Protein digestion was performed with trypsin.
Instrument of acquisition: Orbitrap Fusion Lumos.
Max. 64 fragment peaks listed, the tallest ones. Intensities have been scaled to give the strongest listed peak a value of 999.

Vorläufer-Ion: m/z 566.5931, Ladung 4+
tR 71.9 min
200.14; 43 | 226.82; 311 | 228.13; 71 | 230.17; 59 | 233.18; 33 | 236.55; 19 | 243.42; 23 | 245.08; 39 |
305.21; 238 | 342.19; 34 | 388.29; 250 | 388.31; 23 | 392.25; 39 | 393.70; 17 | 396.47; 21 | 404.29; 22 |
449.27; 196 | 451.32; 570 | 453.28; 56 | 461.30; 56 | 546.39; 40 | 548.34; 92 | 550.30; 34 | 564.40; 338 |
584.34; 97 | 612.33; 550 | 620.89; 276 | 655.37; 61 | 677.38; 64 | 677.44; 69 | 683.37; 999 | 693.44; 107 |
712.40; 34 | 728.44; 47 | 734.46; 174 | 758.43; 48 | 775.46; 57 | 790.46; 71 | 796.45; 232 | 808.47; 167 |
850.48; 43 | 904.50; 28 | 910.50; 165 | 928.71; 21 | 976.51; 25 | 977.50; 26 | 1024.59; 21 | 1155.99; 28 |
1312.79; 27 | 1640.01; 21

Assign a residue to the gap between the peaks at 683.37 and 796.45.
The separation is 113.08, consistent with leucine or isoleucine (L/I) at residue mass 113.08.

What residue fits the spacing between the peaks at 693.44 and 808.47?
The gap comes to 115.03. The residue that fits is aspartate (D), residue mass 115.03.

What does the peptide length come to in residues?
The peptide is 12 residues long.

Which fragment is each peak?
451.32 = y1, 564.40 = y2, 693.44 = y3, 808.47 = y4, 620.89 = y5²⁺, 677.44 = y6²⁺, 734.46 = y7²⁺, 392.25 = b1, 449.27 = b2, 612.33 = b3, 683.37 = b4, 796.45 = b5, 910.50 = b6, 728.44 = b8²⁺, 850.48 = b10²⁺, 546.39 = y2-H2O, 790.46 = y4-H2O, 584.34 = a3, 655.37 = a4, 200.14 = internal-LN-CO, 228.13 = internal-LN, 245.08 = internal-DE, 548.34 = internal-K[+304.2071]D, 677.38 = internal-K[+304.2071]DE, 775.46 = internal-NLK[+304.2071]D, 305.21 = cleaved tag

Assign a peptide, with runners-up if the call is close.
#1 [+304.2071]-SGYALNLK[+304.2071]DELK[+304.2071] - confident, 99%

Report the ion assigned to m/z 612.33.
The peak at m/z 612.33 is the ion b3, which here means the first 3 residues (SGY), charge 1+.

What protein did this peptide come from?
Imidazolonepropionase (hutI, Q6MJP9), residues 161 to 172.